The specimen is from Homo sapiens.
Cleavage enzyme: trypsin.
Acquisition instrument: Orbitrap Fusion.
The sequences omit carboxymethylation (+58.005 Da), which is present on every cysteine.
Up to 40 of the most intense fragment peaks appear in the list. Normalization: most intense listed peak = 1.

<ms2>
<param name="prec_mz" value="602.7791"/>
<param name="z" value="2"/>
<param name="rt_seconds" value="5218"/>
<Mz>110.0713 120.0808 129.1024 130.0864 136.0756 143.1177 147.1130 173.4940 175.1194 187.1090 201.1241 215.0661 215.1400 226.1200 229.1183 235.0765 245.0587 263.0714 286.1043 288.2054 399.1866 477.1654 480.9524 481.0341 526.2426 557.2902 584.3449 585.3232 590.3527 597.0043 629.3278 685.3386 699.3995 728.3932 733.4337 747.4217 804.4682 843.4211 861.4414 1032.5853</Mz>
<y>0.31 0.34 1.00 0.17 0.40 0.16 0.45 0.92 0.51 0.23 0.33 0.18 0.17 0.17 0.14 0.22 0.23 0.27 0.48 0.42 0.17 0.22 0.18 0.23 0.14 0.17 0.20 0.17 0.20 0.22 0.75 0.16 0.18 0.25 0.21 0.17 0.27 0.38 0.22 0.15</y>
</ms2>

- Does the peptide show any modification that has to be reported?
  No, none.

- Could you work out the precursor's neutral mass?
  The neutral mass is 1203.544 Da, from (m/z − 1.00728) × 2.

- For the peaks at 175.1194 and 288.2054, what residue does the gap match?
  A difference of 113.0860 is observed; it matches leucine or isoleucine (L/I), residue mass 113.0841.

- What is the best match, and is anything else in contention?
  CTVDVPEDLR
Confidence: 99%

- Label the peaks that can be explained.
  - y1, 175.1194
- a2, 235.0765
- b2-H2O, 245.0587
- b2, 263.0714
- y2, 288.2054
- b4, 477.1654
- y5, 629.3278
- y6, 728.3932
- y7, 843.4211